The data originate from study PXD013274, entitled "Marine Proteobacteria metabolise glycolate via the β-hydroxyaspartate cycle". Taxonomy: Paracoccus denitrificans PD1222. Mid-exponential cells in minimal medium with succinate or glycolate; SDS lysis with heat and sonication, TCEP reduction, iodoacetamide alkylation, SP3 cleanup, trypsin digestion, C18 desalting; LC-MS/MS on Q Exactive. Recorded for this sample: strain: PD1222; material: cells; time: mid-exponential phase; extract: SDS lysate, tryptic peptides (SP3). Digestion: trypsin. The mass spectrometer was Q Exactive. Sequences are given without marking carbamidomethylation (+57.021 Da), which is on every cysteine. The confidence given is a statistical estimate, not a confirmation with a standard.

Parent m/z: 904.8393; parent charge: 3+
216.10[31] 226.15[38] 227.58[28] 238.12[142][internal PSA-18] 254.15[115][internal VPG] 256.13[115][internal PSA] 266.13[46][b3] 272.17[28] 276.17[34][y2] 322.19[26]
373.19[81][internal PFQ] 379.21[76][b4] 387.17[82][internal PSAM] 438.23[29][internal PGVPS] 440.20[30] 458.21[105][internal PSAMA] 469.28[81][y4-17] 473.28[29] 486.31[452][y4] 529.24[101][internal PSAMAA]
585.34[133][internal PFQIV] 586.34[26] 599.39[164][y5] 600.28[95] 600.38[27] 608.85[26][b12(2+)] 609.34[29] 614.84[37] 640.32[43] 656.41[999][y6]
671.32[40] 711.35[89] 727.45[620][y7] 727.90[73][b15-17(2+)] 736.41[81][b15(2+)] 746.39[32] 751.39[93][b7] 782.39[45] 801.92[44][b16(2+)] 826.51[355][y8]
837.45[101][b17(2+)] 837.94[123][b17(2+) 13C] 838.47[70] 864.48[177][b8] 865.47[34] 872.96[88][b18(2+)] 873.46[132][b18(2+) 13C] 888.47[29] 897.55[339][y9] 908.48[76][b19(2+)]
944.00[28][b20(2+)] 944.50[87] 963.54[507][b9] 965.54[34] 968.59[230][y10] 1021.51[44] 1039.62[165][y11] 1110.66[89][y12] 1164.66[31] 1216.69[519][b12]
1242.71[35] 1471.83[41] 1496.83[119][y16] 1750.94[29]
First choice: AHGIPFQIVPGVPSAMAAAAVAGLPLTR (0.99)
PTMs: none
Formula: C124H202N34O32S
Monoisotopic mass: 2711.4945 Da
Intensity explained: 86%
Observed mass: 2711.496 Da
Order taken from the database: A1-G3, P5-Q7, P10-V12, P13-A15, P25-L26, T27-R28